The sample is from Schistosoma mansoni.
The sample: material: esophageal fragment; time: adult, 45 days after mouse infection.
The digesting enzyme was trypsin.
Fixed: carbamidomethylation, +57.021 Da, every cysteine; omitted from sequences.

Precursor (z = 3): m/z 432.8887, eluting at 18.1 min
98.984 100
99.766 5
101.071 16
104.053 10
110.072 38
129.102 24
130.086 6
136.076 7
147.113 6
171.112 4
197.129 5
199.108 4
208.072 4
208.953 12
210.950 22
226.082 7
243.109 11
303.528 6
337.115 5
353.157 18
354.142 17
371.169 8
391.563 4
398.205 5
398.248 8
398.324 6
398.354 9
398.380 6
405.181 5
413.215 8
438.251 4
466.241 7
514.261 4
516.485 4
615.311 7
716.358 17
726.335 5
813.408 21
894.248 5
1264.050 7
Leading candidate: QNQIPTTTHEK (99%)
PTMs: none; Molecular formula: C54H89N17O20; Precursor mass error: -2.1 ppm; Explained intensity: 49%; Backbone bonds with an ion: 8 of 10; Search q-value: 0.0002; Residues the ladder does not order: Q1-N2, H9-E10
Peak annotations:
147.113	y1
413.215	y3
514.261	y4
615.311	y5
716.358	y6
813.408	y7
243.109	b2
371.169	b3
129.102	y1-18
130.086	y1-17
398.205	y7-18^2
226.082	b2-17
353.157	b3-18
354.142	b3-17
466.241	b4-18
101.071	a1
171.112	internal-PT-28
199.108	internal-PT
110.072	immonium H